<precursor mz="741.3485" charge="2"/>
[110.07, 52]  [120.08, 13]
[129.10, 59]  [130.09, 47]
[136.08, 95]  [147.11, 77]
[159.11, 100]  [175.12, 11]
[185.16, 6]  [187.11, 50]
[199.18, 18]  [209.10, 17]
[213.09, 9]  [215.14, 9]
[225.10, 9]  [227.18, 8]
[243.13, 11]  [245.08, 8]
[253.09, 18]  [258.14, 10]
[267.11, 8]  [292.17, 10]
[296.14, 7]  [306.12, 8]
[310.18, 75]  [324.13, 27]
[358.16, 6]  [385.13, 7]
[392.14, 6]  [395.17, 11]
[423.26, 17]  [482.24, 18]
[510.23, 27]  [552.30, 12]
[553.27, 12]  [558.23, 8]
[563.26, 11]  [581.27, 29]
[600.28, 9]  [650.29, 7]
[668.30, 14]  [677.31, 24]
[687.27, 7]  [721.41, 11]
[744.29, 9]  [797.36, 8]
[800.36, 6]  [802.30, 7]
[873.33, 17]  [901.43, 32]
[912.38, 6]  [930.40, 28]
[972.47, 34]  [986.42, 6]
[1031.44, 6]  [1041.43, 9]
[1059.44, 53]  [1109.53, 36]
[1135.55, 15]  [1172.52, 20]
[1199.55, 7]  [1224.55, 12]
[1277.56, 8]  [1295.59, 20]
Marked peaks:
H immonium: 110.07
F immonium: 120.08
y1-H2O+: 129.10
y1-NH3+: 130.09
Y immonium: 136.08
y1+: 147.11
a2+: 159.11
b2+: 187.11
int(HA): 209.10
int(EL-CO): 215.14
int(DH-CO): 225.10
int(EL): 243.13
int(DE): 245.08
int(DH): 253.09
b3+: 258.14
y2-H2O+: 292.17
int(HAS): 296.14
y2+: 310.18
int(ADH): 324.13
int(DEL): 358.16
int(FDE): 392.14
int(ADHA): 395.17
y3+: 423.26
b5+: 510.23
y4+: 552.30
a6+: 553.27
b6-H2O+: 563.26
b6+: 581.27
b7-H2O+: 650.29
b7+: 668.30
b8-H2O+: 797.36
y7+: 901.43
b9-H2O+: 912.38
b9+: 930.40
y8+: 972.47
a10+: 1031.44
b10-H2O+: 1041.43
b10+: 1059.44
y9+: 1109.53
b11+: 1172.52
y10+: 1224.55
y11+: 1295.59
Leading candidate: SVADHASFDELYK (very high)
Mods: none
Molecular formula: C66H96N16O23
Error: -0.7 ppm
Intensity explained: 83%
Cleavages seen: 10 of 12
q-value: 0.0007
Observed mass: 1480.682 Da
Cleavage: one end was not made by the enzyme
Residues the ladder does not order: S1-V2, F8-D9

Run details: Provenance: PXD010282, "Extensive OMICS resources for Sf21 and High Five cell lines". Species in the dataset: Spodoptera frugiperda and Trichoplusia ni. Conditions of this sample: strain: Sf21; material: cells; extract: tryptic peptides, high pH reversed-phase prefractionated; method: MaxQuant Andromeda peak list, HCD FTMS. The proteins had been digested by trypsin. Fragments with a clear isotope pattern were recalculated as singly charged ions.